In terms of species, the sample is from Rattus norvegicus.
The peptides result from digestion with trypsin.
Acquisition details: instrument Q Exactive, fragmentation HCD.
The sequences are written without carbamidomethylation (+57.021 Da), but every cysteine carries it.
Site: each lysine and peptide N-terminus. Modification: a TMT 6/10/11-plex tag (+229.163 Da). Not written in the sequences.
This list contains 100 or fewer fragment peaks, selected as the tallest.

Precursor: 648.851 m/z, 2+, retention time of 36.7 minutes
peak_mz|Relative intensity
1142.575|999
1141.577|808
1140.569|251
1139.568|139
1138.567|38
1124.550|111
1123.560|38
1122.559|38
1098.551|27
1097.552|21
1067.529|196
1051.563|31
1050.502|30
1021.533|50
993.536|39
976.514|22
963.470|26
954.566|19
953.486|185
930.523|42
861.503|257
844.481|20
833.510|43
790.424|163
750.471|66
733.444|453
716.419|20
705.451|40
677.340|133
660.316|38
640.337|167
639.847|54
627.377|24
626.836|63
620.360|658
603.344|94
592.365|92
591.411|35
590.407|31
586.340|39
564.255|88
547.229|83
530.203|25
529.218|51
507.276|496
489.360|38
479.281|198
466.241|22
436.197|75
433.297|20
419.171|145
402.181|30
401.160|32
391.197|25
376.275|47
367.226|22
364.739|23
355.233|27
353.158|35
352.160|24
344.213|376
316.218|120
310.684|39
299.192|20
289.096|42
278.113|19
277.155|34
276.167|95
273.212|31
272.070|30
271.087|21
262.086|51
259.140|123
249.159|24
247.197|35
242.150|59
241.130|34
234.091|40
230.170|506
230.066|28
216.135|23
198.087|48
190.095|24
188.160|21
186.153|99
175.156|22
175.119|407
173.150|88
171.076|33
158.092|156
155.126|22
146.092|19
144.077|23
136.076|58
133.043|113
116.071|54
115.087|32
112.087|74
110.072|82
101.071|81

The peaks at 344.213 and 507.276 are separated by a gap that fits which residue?
gap=163.063; residue=tyrosine (Y); residue mass=163.063

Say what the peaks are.
- Imm-Q, 101.071
- Imm-R-NH3, 112.087
- Imm-C(cam), 133.043
- Imm-Y, 136.076
- y1-NH3, 158.092
- y1, 175.119
- intact tag, 230.170
- internal CT-CO, 234.091
- internal LQ, 242.150
- internal YL-CO, 249.159
- y2-NH3, 259.140
- internal CT, 262.086
- y2, 276.167
- internal YL, 277.155
- internal QC, 289.096
- a1, 316.218
- b1, 344.213
- internal LLQ, 355.233
- internal LQC, 402.181
- y3-NH3, 419.171
- y3, 436.197
- a2, 479.281
- b2, 507.276
- y4-NH3, 547.229
- y4, 564.255
- a3, 592.365
- b3, 620.360
- prec-H2O++, 639.847
- prec-NH3++, 640.337
- y5-NH3, 660.316
- y5, 677.340
- a4, 705.451
- b4-NH3, 716.419
- b4, 733.444
- y6, 790.424
- a5, 833.510
- b5-NH3, 844.481
- b5, 861.503
- y7, 953.486
- a6, 993.536
- b6, 1021.533

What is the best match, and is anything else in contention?
#1 NYLLQCTR: 0.99

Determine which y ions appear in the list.
y1, y2, y3, y4, y5, y6 and y7.

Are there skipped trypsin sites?
None.

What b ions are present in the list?
b1, b2, b3, b4, b5 and b6.